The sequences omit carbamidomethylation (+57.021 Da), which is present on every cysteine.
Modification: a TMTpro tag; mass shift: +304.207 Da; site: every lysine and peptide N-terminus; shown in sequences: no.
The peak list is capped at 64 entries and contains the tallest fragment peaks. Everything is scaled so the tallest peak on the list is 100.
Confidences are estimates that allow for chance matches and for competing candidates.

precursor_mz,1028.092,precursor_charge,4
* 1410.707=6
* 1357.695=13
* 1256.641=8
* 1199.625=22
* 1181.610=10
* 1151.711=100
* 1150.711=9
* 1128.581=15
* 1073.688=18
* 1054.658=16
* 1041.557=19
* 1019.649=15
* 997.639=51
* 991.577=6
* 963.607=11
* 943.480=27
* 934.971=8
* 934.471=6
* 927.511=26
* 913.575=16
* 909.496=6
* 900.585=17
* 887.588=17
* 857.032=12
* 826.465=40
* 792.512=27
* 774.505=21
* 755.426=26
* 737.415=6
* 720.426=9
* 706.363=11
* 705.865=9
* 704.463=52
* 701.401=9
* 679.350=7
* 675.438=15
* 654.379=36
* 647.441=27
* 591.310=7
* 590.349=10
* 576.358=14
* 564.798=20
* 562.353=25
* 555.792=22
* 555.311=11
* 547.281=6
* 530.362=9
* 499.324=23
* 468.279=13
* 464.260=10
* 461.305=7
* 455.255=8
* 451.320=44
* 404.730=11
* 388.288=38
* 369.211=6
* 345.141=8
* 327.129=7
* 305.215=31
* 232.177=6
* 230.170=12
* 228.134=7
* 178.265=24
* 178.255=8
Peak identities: 451.320 [y1 +K]; 647.441 [y3 +PV]; 704.463 [y4 +G]; 900.585 [y6 +PV]; 997.639 [y7 +P]; 499.324 [y7++]; 1054.658 [y8 +G]; 1151.711 [y9 +P]; 576.358 [y9++]; 792.512 [y10++ +K]; 857.032 [y11++ +E]; 913.575 [y12++ +L]; 1019.649 [y14++ +IV]; 468.279 [b1 +Y]; 555.311 [b2 +S]; 654.379 [b3 +V]; 755.426 [b4 +T]; 826.465 [b5 +A]; 927.511 [b6 +T]; 1041.557 [b7 +N]; 1128.581 [b8 +S]; 1199.625 [b9 +A]; 1256.641 [b10 +G]; 1357.695 [b11 +T]; 737.415 [b4-H2O]; 909.496 [b6-H2O]; 1181.610 [b9-H2O]; 228.134 [internal NL]; 327.129 [internal TEN-H2O]; 345.141 [internal TEN]; 530.362 [internal KP]; 562.353 [internal EK]; 675.438 [internal LEK]; 774.505 [internal VLEK]; 305.215 [tag ion]
Likeliest peptide: YSVTATNSAGTATENLSVIVLEKPGPPVGPVK - almost certain, 99%
Modified residues: only the fixed ones
Theoretical neutral mass: 4108.3241 Da
Intensity explained: 69%
Bonds covered: 22 of 31
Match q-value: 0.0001
From protein: Titin (Ttn, A2ASS6)
Taxon: Mus musculus
Measured neutral mass: 4108.339 Da

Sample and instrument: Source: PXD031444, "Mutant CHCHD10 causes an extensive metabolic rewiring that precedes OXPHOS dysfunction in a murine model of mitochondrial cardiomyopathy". Derived from Mus musculus. Recorded for this sample: material: heart. Enzyme: trypsin. Setup: Orbitrap Fusion Lumos, HCD.